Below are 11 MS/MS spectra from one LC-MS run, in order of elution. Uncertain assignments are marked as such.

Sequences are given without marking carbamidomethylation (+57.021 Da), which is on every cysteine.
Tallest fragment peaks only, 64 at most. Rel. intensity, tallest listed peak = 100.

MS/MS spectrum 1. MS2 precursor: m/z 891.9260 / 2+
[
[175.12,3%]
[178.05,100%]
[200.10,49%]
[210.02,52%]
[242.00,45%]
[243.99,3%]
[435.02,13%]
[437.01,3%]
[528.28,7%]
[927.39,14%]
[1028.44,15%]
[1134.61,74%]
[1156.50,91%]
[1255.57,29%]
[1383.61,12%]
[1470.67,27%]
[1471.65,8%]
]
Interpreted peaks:
y1 175.12
y8 927.39
y9 1028.44
y11 1156.50
y12 1255.57
y14 1383.61
y15 1470.67
b2 200.10
b6 528.28
Leading candidate: AQISGAVGATGQGDMTYR [0.90]
Elemental formula: C73H119N23O27S; Theoretical neutral mass: 1781.8366 Da; Intensity explained: 45%; Bond coverage: 8 of 17; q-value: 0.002; Observed mass: 1781.837 Da; Residues whose order the peaks leave open: A1-Q2, G5-A6, G8-A9, G11-Y17

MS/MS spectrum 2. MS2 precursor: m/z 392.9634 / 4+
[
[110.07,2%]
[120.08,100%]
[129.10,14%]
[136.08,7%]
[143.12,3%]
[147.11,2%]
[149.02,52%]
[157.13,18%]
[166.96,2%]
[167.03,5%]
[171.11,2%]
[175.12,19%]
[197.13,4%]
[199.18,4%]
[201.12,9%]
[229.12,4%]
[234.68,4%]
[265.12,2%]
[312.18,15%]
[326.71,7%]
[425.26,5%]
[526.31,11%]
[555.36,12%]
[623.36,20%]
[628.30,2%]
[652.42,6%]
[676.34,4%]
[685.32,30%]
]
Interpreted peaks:
y1 175.12
y2 312.18
y3 425.26
y4 526.31
y5 623.36
internal GI-CO 143.12
internal GI 171.11
internal DL-CO 201.12
internal DL 229.12
imm. H 110.07
imm. F 120.08
Leading candidate: FGIRENDLPTLHR isolated at M+1 [0.85]; FGVQERDLPTLHR isolated at M+1 [0.05]
Another sequence also explains some of the peaks.
Elemental formula: C69H110N22O20; Theoretical neutral mass: 1566.8267 Da; Intensity explained: 53%; Bond coverage: 5 of 12; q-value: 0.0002; Observed mass: 1567.824 Da (M+1 peak); Residues whose order the peaks leave open: F1-L8

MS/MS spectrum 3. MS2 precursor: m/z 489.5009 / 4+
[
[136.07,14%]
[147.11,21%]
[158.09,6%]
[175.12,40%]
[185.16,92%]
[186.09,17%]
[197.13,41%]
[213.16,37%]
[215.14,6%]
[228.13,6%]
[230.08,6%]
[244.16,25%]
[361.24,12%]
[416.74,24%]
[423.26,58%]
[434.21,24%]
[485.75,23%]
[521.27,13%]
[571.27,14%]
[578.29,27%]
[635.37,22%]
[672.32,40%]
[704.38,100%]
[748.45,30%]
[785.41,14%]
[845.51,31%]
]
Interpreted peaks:
y1 175.12
y4 434.21
y5 571.27
y6 672.32
y7 785.41
y9^2 485.75
y10^2 521.27
y11^2 578.29
y1-NH3 158.09
a2 215.14
Leading candidate: EIDNLTINAGQLTHAMGR isolated at M+1 [0.75]; EIDNLTLNAGQLTHAMGR isolated at M+1 [0.10]
These differ only by I and L, which have the same mass.
Observed mass: 1953.974 Da (M+1 peak)

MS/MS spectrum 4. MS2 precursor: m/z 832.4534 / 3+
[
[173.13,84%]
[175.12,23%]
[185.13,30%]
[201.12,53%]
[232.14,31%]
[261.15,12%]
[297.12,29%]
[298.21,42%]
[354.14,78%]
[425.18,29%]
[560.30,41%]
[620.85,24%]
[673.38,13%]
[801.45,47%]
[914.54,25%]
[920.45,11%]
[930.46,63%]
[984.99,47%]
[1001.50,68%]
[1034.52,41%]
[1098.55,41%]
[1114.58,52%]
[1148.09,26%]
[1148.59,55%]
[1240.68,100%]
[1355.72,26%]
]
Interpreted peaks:
y2 261.15
y5 560.30
y6 673.38
y7 801.45
y8 914.54
y11 1240.68
y11^2 620.85
y12 1355.72
b2 185.13
b3 298.21
Leading candidate: IAIVTTGGAGGQIDPTQIQIADLNK isolated at M+1 [0.45]; LAIVTTGGAGGQIDPTQIQIADLNK isolated at M+1 [0.45]
These differ only by I and L, which have the same mass.
Observed mass: 2494.338 Da (M+1 peak)

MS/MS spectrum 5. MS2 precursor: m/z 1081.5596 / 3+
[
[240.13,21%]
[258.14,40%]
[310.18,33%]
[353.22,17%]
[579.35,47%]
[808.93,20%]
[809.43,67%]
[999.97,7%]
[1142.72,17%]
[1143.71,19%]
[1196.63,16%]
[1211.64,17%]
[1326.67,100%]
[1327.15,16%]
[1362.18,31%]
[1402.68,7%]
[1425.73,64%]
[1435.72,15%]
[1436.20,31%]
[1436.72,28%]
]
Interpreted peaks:
y2 310.18
y5 579.35
y10 1211.64
y11 1326.67
y12 1425.73
y24^2 1362.18
y25^2 1435.72
b3 258.14
b3-H2O 240.13
b4-H2O 353.22
Leading candidate: GLSLFANFTVHDKATNVVDNYQQVGLVYK isolated at M+2 [0.85]
Elemental formula: C148H226N38O44; Theoretical neutral mass: 3239.6615 Da; Intensity explained: 63%; Bond coverage: 8 of 28; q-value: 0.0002; Observed mass: 3241.657 Da (M+2 peak); Residues whose order the peaks leave open: G1-S3, A6-V17, N20-V24, G25-V27, Y28-K29

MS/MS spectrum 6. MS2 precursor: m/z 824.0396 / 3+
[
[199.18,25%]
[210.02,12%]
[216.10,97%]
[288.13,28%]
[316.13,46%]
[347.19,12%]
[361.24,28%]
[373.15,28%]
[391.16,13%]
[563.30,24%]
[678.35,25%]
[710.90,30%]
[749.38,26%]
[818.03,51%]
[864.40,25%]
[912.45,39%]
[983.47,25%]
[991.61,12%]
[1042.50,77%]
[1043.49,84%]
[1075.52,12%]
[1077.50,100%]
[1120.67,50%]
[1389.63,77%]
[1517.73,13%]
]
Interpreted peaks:
y3 347.19
y6 678.35
y7 749.38
y8 912.45
y9 1075.52
y12 1389.63
y13 1517.73
y17^2 983.47
y19^2 1077.50
b2 316.13
b3 373.15
a2 288.13
parent-NH3^3 818.03
Leading candidate: WEGMYDAVKGEQYYASLMAEK isolated at M+1 [0.99]
Elemental formula: C111H161N25O35S2; Theoretical neutral mass: 2468.1028 Da; Intensity explained: 50%; Bond coverage: 10 of 20; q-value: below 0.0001; Observed mass: 2469.097 Da (M+1 peak); Residues whose order the peaks leave open: W1-E2, Y5-V8, G10-Q12, S16-M18, A19-K21

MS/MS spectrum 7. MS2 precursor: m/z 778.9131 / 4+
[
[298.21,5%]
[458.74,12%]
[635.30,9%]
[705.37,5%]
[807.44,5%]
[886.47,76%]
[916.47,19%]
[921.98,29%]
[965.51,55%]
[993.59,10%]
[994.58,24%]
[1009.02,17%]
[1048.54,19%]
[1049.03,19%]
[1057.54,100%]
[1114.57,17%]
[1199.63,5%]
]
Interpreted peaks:
y5 635.30
y8 916.47
y8^2 458.74
y14^2 807.44
y16^2 886.47
y17^2 921.98
y18^2 965.51
y19^2 1009.02
y20^2 1057.54
y20^3 705.37
y21^2 1114.57
y23^2 1199.63
b3 298.21
y20-H2O^2 1048.54
y20-NH3^2 1049.03
Leading candidate: AILTSDLGLNPSSAGTTIRVPMPALTEETR isolated at M+1 [0.90]
Elemental formula: C133H227N37O46S; Theoretical neutral mass: 3110.6282 Da; Intensity explained: 92%; Bond coverage: 11 of 29; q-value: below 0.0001; Observed mass: 3111.623 Da (M+1 peak); Residues whose order the peaks leave open: A1-L3, T4-L7, G8-L9, G15-T16, T17-M22, P23-L25, T26-R30

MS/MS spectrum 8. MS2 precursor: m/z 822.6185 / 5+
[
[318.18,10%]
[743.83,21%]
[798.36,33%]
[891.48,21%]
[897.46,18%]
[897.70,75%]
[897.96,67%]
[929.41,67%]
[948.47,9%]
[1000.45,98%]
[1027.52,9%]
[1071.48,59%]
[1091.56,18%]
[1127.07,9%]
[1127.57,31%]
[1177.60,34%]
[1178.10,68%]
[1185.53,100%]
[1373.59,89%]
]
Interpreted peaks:
y8 891.48
y18^2 1027.52
y19^2 1091.56
y20^2 1127.07
y21^2 1177.60
b3 318.18
y20^2 13C 1127.57
y21^2 13C 1178.10
Leading candidate: GFLSDPYGSEKPLFTITAQNADQYKDKLSPGQLAMFK isolated at M+3 [0.60]
Observed mass: 4108.056 Da (M+3 peak)

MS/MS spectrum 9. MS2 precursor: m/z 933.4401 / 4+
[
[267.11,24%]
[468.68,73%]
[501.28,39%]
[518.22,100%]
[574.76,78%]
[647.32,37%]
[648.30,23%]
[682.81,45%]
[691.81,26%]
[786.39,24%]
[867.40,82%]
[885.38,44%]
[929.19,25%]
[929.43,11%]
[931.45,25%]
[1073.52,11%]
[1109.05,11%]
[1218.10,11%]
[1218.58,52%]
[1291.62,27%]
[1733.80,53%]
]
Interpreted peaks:
y5 647.32
y10 1218.58
y15 1733.80
y15^2 867.40
y16^2 931.45
y19^2 1073.52
y20^2 1109.05
y22^2 1218.10
y23^2 1291.62
b2 267.11
b9^2 468.68
b10^2 518.22
b11^2 574.76
b12^2 648.30
b13^2 691.81
b17^2 885.38
b13-H2O^2 682.81
Leading candidate: HESMAGHGEVLFSMANAVKPGVFDLDDIDHFSTR isolated at M+1 [0.90]
Elemental formula: C163H245N45O52S2; Theoretical neutral mass: 3728.7352 Da; Intensity explained: 88%; Bond coverage: 13 of 33; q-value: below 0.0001; Observed mass: 3729.731 Da (M+1 peak); Residues whose order the peaks leave open: H1-E2, S3-E9, N16-A17, P20-D24, L25-D29, H30-R34

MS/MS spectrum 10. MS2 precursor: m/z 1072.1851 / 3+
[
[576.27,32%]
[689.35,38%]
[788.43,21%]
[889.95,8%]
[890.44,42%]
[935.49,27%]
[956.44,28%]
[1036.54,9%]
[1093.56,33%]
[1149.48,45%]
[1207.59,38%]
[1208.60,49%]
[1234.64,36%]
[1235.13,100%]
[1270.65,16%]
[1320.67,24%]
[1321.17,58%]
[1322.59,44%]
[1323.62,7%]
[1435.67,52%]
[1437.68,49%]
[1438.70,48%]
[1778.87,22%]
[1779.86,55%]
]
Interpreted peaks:
y5 576.27
y6 689.35
y7 788.43
y8 935.49
y9 1036.54
y10 1093.56
y11 1207.59
y13 1437.68
y16 1778.87
y16^2 889.95
b11 1322.59
b12 1435.67
y11 13C 1208.60
y16 13C 1779.86
Leading candidate: DIKEQEVYMGEIPLMTENGTFVINGTER isolated at M+1 [0.90]
Elemental formula: C139H221N35O48S2; Theoretical neutral mass: 3212.5370 Da; Intensity explained: 54%; Bond coverage: 10 of 27; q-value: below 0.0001; Observed mass: 3213.533 Da (M+1 peak); Residues whose order the peaks leave open: D1-E11, P13-M15, T16-E17, N24-R28

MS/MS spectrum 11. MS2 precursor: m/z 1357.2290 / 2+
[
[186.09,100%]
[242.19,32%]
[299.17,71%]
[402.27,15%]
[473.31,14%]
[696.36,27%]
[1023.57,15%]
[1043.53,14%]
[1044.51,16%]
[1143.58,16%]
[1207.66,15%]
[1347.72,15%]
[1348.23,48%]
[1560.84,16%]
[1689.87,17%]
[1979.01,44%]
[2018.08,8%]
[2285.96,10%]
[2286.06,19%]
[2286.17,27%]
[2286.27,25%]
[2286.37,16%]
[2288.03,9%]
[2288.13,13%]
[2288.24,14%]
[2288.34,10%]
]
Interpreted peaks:
y4 402.27
y5 473.31
y17 1560.84
y18 1689.87
y24 2286.17
y24^2 1143.58
y25^2 1207.66
b2 186.09
b3 299.17
b7 696.36
b10 1023.57
y2-H2O 242.19
parent-H2O^2 1347.72
parent-NH3^2 1348.23
Leading candidate: GQIKPGDTLIEATSGNTGIALAMAAAIK isolated at M+1 [0.90]
Elemental formula: C117H202N32O39S; Theoretical neutral mass: 2711.4528 Da; Intensity explained: 68%; Bond coverage: 8 of 27; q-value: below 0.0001; Observed mass: 2712.443 Da (M+1 peak); Residues whose order the peaks leave open: G1-Q2, P5-D7, T8-I10, A12-M23, A25-K28

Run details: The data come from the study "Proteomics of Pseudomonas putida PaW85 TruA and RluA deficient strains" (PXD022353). The sample material stems from Pseudomonas putida KT2440. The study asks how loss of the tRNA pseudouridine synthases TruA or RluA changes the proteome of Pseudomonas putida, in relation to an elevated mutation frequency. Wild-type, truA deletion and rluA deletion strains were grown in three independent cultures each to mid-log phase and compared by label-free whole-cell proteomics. Experimental condition: strain: PaW85 (KT2440 isogenic); material: whole cells; genotype: rluA deletion; medium: M9 glucose + casamino acids; time: mid-log phase. Digestion enzyme: trypsin. The spectra were recorded on LTQ Orbitrap XL.